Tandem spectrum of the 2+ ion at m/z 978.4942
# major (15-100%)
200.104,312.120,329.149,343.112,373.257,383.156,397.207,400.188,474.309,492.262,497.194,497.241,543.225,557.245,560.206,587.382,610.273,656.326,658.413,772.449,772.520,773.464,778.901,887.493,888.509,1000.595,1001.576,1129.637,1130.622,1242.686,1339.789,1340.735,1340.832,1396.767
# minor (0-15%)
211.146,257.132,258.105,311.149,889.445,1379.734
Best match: AQEAC(cam)GPLEIDNALTVVR (confidence 98%)
Modifications: carbamidomethylation on C5
Molecular formula: C82H138N24O29S
Calculated mass: 1954.9782 Da
Error: -2.2 ppm
Intensity explained: 62%
Bonds covered: 12 of 17
Neutral mass: 1954.974 Da
Order taken from the database: A1-Q2, G6-P7, D11-N12, V16-R18
Peak assignments:
m/z 200.10: b2
m/z 211.15: int PL
m/z 312.12: b3-17
m/z 329.15: b3
m/z 373.26: y3
m/z 383.16: b4-17
m/z 397.21: int GPLE
m/z 400.19: b4
m/z 474.31: y4
m/z 560.21: b5
m/z 587.38: y5
m/z 658.41: y6
m/z 778.90: y14(2+)
m/z 887.49: y8
m/z 1000.60: y9
m/z 1129.64: y10
m/z 1242.69: y11
m/z 1379.73: y13-17
m/z 1396.77: y13

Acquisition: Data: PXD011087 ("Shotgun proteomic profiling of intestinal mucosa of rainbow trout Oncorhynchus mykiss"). Origin (species): Oncorhynchus mykiss. Sample details: material: posterior intestinal mucosa; treatment: mock exposure (sterile tryptic soya broth); time: 3 days post exposure; extract: FASP tryptic digest. The digesting enzyme was trypsin. Measurements were performed with TripleTOF 5600 as the instrument.